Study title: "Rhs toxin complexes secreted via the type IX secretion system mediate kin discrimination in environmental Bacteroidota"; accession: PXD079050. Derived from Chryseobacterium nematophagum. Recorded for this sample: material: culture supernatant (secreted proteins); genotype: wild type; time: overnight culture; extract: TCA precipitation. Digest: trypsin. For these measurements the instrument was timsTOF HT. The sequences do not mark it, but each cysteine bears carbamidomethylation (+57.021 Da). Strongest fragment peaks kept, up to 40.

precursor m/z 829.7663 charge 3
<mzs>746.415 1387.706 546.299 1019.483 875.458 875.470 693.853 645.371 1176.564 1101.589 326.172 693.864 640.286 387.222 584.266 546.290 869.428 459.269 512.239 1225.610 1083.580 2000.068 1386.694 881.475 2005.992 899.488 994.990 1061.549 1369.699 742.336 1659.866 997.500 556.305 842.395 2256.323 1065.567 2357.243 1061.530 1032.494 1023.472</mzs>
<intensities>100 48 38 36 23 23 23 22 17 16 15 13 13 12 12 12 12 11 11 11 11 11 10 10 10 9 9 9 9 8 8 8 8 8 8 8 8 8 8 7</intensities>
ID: LSSVLN[+0.9840]GNLTTPLDWETVSNVAR (prob. 75%) / LSSVLNGN[+0.9840]LTTPLDWETVSNVAR (prob. 15%)
The doubt is over which residue is modified.
Ions assigned under the best match: 459.269: y4+, 546.299: y5+, 645.371: y6+, 746.415: y7+, 875.458: y8+, 1061.530: y9+, 1176.564: y10+, 1386.694: y12+, 693.853: y12++, 387.222: b4+, 899.488: b9+, 1101.589: b11+, 1369.699: y12-NH3+, 881.475: b9-H2O+, 1083.580: b11-H2O+, 326.172: int(PLD), 742.336: int(PLDWET)